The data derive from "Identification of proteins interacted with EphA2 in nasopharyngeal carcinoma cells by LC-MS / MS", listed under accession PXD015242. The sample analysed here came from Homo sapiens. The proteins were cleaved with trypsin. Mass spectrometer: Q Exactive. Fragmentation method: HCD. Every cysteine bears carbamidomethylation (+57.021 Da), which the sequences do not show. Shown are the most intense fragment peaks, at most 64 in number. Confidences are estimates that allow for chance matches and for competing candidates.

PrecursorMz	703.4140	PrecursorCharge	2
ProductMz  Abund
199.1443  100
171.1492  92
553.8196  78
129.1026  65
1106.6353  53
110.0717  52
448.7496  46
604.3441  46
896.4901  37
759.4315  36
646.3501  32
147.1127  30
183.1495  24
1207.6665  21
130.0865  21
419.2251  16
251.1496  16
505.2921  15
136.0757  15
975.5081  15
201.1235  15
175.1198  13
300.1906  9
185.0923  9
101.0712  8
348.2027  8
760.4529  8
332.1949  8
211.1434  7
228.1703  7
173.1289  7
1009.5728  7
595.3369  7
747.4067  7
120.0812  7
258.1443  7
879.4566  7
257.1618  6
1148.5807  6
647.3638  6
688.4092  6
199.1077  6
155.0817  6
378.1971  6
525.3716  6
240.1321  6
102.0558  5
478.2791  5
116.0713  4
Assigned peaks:
y1 147.1127
y3 332.1949
y4 419.2251
y6 646.3501
y7 759.4315
y8 896.4901
y8²⁺ 448.7496
y9 1009.5728
y9²⁺ 505.2921
y10 1106.6353
y10²⁺ 553.8196
y11 1207.6665
y11²⁺ 604.3441
b2 199.1443
b3 300.1906
y1-H2O 129.1026
y1-NH3 130.0865
y2-H2O 257.1618
y2-NH3 258.1443
y8-NH3 879.4566
y11-H2O²⁺ 595.3369
a2 171.1492
int. VT-CO 173.1289
int. PL-CO 183.1495
int. TP 199.1077
int. VT 201.1235
int. PL 211.1434
int. LH 251.1496
int. PLH 348.2027
int. LHIN 478.2791
int. PLHINL 688.4092
immonium Q 101.0712
immonium H 110.0717
Peptide: VVTPLHINLSGQK
Estimated probability: 0.99
Mods: none | Monoisotopic mass: 1404.8089 Da | Share of listed intensity explained: 88% | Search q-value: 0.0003 | Protein: Disks large homolog 5 (DLG5, Q8TDM6) | Protein's organism: Homo sapiens | Precursor neutral mass: 1404.813 Da